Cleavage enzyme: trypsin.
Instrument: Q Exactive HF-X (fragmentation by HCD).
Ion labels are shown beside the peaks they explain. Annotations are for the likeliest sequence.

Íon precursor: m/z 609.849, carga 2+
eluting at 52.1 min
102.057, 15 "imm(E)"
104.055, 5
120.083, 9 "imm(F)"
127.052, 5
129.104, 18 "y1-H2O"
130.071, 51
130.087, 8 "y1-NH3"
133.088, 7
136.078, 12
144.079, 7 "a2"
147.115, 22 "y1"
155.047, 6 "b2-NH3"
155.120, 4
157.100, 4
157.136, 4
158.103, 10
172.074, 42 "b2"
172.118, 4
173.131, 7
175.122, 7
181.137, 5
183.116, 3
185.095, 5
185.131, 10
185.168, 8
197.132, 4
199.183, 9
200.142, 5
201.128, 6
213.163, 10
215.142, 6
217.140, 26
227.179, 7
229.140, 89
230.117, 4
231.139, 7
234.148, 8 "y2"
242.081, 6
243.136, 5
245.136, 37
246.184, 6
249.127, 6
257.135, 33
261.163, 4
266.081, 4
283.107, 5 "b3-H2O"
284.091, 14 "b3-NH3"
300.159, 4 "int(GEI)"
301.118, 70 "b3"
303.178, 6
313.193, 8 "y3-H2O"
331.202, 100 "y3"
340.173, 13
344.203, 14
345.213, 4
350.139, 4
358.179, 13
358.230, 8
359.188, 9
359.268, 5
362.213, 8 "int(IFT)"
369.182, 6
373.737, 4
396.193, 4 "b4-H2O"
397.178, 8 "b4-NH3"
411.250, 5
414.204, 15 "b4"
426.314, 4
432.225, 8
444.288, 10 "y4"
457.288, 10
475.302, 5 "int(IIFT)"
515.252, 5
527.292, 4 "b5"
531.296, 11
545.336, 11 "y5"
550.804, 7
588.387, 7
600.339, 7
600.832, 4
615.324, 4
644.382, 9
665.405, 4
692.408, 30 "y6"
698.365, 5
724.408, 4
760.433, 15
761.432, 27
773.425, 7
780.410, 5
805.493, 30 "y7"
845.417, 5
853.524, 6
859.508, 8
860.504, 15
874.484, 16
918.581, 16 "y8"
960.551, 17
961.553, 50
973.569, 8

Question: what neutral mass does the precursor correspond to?
1217.683 Da, calculated as (m/z − 1.00728) × 2.

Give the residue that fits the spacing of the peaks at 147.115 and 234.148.
Gap: 87.033 | Match: serine (S) | Residue mass: 87.032

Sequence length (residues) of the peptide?
Its length is 11 residues.

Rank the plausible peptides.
{"NGEIIFTIPSK": "very strong"}
Another precursor seems to contribute: MLVLEDGTVLK, charge 2, m/z 609.36; its peaks: b2 245.136, b3 344.203, y3 359.268, b4 457.288, y9 973.569